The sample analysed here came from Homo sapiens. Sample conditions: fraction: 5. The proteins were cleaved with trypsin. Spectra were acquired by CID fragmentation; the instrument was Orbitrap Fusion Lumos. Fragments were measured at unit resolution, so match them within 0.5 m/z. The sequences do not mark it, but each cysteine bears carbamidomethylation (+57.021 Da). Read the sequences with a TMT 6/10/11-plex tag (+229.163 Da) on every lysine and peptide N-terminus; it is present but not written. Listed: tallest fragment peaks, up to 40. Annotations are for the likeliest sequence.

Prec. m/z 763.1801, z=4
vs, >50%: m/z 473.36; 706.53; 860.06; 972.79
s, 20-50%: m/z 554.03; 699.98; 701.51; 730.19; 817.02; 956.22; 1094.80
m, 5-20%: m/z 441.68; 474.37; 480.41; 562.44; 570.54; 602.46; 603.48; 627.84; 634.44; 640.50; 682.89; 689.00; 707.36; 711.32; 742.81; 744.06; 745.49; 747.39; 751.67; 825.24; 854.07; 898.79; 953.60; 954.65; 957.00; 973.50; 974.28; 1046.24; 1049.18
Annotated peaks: y2 (473.36) | y3 (602.46) | y4++ (480.41) | y5++ (554.03) | y10++ (825.24) | y11++ (898.79) | y12++ (956.22) | y13++ (1049.18) | y13+++ (699.98) | y15+++ (742.81) | b4 (640.50) | b8 (953.60) | b9++ (570.54) | b10++ (627.84) | b11++ (701.51) | b16++ (972.79) | b17++ (1046.24) | y2 M+1 (474.37) | b8 M+1 (954.65)
Suggested sequence: LLALGQGAWDM(+15.99)IDSQVFKEPK
Conf.: 0.99
PTMs: oxidation on M11
Molecular formula: C131[13C]12H228N29[15N]3O38S
Theoretical neutral mass: 3048.6927 Da
Bond coverage: 10 of 20
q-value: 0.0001
Protein match: Negative elongation factor B (NELFB, Q8WX92)
Protein positions: 344-364
Precursor neutral mass: 3048.691 Da
Residues whose order the peaks leave open: L1-L4, G5-Q6, G7-A8, I12-V16, P20-K21